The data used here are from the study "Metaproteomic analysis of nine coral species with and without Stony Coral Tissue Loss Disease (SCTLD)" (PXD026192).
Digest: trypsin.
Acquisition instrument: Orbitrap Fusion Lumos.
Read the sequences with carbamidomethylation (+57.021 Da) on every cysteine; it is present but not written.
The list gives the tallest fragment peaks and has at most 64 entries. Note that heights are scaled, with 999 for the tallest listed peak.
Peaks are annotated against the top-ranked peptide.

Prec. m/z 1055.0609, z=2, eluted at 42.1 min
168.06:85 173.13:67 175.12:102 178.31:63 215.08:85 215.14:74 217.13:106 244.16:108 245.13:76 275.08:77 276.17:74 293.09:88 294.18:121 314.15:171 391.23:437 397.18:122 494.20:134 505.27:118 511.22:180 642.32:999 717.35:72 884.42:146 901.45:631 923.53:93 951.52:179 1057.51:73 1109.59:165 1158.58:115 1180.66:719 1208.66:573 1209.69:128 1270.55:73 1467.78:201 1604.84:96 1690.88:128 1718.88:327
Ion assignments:
| m/z | ion |
|---|---|
| 294.18 | y2 |
| 391.23 | y3 |
| 505.27 | y4 |
| 901.45 | y8 |
| 1158.58 | y11 |
| 1467.78 | y14 |
| 642.32 | b5 |
| 951.52 | b8 |
| 1109.59 | b10 |
| 1208.66 | b11 |
| 1604.84 | b15 |
| 1718.88 | b16 |
| 276.17 | y2-H2O |
| 884.42 | y8-NH3 |
| 923.53 | a8 |
| 1180.66 | a11 |
| 1690.88 | a16 |
| 217.13 | int. PF-CO |
| 245.13 | int. PF |
| 397.18 | int. PGNQ |
| 511.22 | int. PGNQN |
Proposed peptide: IQREDPLVTGVPGNQNPFK
Certainty: 0.90
Mods: none
Elemental formula: C93H149N27O29
Theoretical neutral mass: 2108.1015 Da
Share of listed intensity explained: 80%
Backbone bonds with an ion: 7 of 18
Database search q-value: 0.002